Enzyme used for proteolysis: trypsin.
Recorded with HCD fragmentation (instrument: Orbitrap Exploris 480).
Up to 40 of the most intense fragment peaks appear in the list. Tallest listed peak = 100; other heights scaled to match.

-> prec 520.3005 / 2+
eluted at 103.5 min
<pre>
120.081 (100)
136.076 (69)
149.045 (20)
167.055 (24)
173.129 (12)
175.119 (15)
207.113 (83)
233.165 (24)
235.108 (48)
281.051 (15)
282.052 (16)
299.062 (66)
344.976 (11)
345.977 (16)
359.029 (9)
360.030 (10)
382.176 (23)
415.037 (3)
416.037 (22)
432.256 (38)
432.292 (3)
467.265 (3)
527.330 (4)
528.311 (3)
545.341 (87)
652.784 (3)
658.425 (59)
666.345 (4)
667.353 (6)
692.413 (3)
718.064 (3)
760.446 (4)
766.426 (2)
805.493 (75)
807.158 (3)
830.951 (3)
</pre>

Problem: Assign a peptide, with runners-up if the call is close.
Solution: AYFILSLGR (confidence 99%)

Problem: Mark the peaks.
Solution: imm. F at 120.081, imm. Y at 136.076, y1 at 175.119, a2 at 207.113, b2 at 235.108, b3 at 382.176, y4 at 432.256, y5-H2O at 527.330, y5-NH3 at 528.311, y5 at 545.341, y6 at 658.425, y7 at 805.493

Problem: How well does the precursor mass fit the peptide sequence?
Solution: The error is +0.2 ppm relative to the theoretical m/z of 520.3004.

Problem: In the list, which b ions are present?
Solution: b2 and b3.

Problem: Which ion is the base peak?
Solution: Peak m/z 120.081 -> imm. F: the immonium ion of phenylalanine.

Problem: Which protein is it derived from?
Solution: CST complex subunit CTC1 (CTC1, Q2NKJ3), residues 243 to 251.